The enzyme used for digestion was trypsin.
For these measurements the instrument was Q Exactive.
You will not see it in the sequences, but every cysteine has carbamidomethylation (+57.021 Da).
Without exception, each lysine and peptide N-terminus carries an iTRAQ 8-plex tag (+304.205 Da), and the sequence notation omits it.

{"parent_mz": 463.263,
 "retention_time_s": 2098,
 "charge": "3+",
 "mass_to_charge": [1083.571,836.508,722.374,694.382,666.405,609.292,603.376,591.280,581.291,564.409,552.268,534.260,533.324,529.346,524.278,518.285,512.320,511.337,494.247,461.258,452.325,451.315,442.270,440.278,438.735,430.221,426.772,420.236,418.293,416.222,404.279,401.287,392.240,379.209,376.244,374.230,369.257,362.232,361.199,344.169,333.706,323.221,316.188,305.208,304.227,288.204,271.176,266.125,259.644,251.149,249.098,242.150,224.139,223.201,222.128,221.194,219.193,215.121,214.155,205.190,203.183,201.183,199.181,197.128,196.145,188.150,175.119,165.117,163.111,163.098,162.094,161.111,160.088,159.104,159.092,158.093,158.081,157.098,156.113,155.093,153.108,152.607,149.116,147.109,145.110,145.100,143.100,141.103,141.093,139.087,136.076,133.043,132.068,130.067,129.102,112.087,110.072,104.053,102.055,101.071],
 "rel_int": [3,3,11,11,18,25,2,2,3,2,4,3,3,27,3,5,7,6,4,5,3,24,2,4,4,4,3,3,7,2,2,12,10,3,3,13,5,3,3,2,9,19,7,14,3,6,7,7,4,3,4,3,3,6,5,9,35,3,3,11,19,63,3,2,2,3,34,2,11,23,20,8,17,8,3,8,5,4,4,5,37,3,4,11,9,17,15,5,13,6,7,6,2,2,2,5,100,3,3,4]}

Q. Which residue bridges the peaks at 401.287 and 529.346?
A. Gap: 128.059 | Match: glutamine (Q) | Residue mass: 128.059

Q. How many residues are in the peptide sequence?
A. It has 9 residues.

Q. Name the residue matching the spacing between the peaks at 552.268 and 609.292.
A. The residue mass of glycine (G) is 57.021, which matches the gap of 57.024.

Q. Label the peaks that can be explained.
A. 175.119 is y1 +R, 288.204 is y2 +L, 401.287 is y3 +L, 529.346 is y4 +Q, 666.405 is y5 +H, 333.706 is y5^2, 836.508 is y7 +GL, 392.240 is b1 +S, 552.268 is b2 +C, 609.292 is b3 +G, 722.374 is b4 +L, 430.221 is b5^2 +H, 494.247 is b6^2 +Q, 158.093 is y1-NH3, 271.176 is y2-NH3, 511.337 is y4-H2O, 512.320 is y4-NH3, 534.260 is b2-H2O, 591.280 is b3-H2O, 1083.571 is b7-NH3, 524.278 is a2, 581.291 is a3, 694.382 is a4, 379.209 is internal LHQ, 101.071 is Q immonium, 110.072 is H immonium, 112.087 is R-NH3 immonium, 133.043 is C(cam) immonium

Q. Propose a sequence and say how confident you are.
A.
  SCGLHQLLR [99%]

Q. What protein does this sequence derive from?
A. Complement C4-A (C4A, P0C0L4), residues 96 to 104 (shared; other genes: 1).

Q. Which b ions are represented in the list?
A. b1, b2, b3, b4, b5 and b6.

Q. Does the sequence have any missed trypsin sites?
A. No site was missed.